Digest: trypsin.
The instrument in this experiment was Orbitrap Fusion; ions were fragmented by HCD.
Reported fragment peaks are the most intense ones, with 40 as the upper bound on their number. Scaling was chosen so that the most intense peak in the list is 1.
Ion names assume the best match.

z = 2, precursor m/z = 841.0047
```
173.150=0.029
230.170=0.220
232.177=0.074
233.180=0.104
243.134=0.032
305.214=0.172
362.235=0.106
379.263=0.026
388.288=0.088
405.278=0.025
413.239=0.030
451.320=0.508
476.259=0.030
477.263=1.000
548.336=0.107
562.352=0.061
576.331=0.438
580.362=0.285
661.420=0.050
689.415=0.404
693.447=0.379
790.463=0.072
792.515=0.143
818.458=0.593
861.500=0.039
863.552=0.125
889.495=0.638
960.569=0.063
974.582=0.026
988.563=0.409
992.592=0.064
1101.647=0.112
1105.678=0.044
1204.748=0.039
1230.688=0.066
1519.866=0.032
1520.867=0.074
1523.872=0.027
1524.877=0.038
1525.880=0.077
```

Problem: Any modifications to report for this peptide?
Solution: Yes, the peptide carries a TMTpro tag on the N-terminus and a TMTpro tag on K10.

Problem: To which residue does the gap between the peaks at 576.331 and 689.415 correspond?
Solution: The difference is 113.084, which corresponds to leucine or isoleucine (L/I), residue mass 113.084.

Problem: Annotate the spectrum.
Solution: 451.320 [y(1)], 580.362 [y(2)], 693.447 [y(3)], 792.515 [y(4)], 863.552 [y(5)], 992.592 [y(6)], 1105.678 [y(7)], 1204.748 [y(8)], 362.235 [b(1)], 477.263 [b(2)], 576.331 [b(3)], 689.415 [b(4)], 818.458 [b(5)], 889.495 [b(6)], 988.563 [b(7)], 1101.647 [b(8)], 1230.688 [b(9)], 562.352 [y(2)-H2O], 974.582 [y(6)-H2O], 548.336 [a(3)], 661.420 [a(4)], 790.463 [a(5)], 861.500 [a(6)], 960.569 [a(7)], 243.134 [int(LE)], 413.239 [int(VLEA)], 305.214 [tag ion]

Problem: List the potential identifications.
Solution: {"(tmtpro)-GDVLEAVLEK(tmtpro)": "99%"}

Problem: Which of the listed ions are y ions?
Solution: y1, y2, y3, y4, y5, y6, y7 and y8.

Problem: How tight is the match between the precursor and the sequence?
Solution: From the calculated m/z, 841.0050, an error of -0.4 ppm follows.